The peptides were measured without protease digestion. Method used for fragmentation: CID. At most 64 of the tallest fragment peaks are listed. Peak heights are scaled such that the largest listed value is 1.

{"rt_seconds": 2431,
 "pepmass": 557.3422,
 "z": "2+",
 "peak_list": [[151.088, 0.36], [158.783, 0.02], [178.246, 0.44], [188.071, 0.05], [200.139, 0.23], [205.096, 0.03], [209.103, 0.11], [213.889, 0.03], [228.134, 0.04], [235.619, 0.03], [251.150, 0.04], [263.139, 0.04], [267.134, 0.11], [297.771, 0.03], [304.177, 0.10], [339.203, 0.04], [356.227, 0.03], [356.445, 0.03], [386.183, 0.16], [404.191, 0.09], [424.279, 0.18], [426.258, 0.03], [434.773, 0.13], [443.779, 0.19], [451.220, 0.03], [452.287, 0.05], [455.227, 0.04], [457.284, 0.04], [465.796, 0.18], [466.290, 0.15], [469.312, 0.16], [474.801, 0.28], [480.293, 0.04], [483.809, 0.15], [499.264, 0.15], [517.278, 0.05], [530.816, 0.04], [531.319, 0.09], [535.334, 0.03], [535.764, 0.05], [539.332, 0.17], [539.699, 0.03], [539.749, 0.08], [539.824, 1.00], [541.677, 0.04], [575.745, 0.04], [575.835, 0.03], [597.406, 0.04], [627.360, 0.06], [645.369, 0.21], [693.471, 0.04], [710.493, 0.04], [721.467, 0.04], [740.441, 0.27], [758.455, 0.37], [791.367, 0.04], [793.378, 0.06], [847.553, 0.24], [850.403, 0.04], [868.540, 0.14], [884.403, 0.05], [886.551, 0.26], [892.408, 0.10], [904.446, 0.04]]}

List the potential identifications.
NLKLKLHTF
Certainty: 99%
Alternative assignments: n/a

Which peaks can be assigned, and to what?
{"200.139": "a2", "228.134": "b2", "251.150": "int(LH)", "267.134": "y2", "339.203": "b3-NH3", "356.227": "b3", "386.183": "y3-H2O", "404.191": "y3", "424.279": "b7++", "434.773": "y7-H2O++", "443.779": "y7++", "452.287": "b4-NH3", "465.796": "b8-H2O++", "466.290": "b8-NH3++", "469.312": "b4", "474.801": "b8++", "480.293": "int(KLHT)", "499.264": "y4-H2O", "517.278": "y4", "597.406": "b5", "627.360": "y5-H2O", "645.369": "y5", "693.471": "b6-NH3", "710.493": "b6", "740.441": "y6-H2O", "758.455": "y6", "847.553": "b7", "868.540": "y7-H2O", "886.551": "y7"}

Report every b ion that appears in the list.
b2, b3, b4, b5, b6, b7 and b8.

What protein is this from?
Histone-binding protein RBBP7 (RBBP7, Q16576), residues 304 to 312.

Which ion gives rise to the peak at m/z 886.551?
The ion at m/z 886.551 is y7, corresponding to the last 7 residues (KLKLHTF), charge 1+.